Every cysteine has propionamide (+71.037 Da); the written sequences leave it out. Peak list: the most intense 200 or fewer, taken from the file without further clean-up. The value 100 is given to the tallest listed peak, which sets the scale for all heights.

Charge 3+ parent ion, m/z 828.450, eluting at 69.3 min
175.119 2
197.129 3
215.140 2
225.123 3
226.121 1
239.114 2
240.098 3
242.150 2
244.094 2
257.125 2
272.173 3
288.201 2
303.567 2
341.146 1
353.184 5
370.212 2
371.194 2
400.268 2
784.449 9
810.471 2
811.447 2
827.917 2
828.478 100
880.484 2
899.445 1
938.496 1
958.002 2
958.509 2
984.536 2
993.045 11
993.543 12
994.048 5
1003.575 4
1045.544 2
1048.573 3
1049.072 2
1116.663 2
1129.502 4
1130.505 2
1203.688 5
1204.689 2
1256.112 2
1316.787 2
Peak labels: 175.119 (y1), 272.173 (y2), 400.268 (y3), 1003.575 (y9), 1116.663 (y10), 1203.688 (y11), 1316.787 (y12), 880.484 (y16^2+), 993.045 (y18^2+), 371.194 (b3), 984.536 (y18-17^2+), 1048.573 (y19-17^2+), 225.123 (b2-18), 353.184 (b3-18), 215.140 (a2), 226.121 (QP internal), 242.150 (LQ internal), 244.094 (QD internal), 257.125 (QQ internal), 341.146 (PQD internal), 370.212 (LQQ internal), 993.543 (y18^2+ isotope), 994.048 (y18^2+ 2nd isotope), 1049.072 (y19-17^2+ isotope), 1204.689 (y11 isotope)
Best match: ELQQPQDSLQLSLGNALFTKPR (0.90)
Molecular formula: C109H179N31O35 | Monoisotopic mass: 2482.3180 Da | Backbone bonds with an ion: 10 of 21 | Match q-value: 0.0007 | Protein match: Plasma serine protease inhibitor (SERPINA5, Q9N2I2) | Residues: 113-134 | Observed mass: 2482.328 Da

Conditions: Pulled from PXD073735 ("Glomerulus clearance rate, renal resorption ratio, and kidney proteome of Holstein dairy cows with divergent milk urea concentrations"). Sample species: Bos taurus. Experimental condition: strain: German Holstein; material: kidney cortex and medulla; medium: total mixed ration, 15% crude protein. Protease used: trypsin. Instrument of acquisition: Q Exactive HF.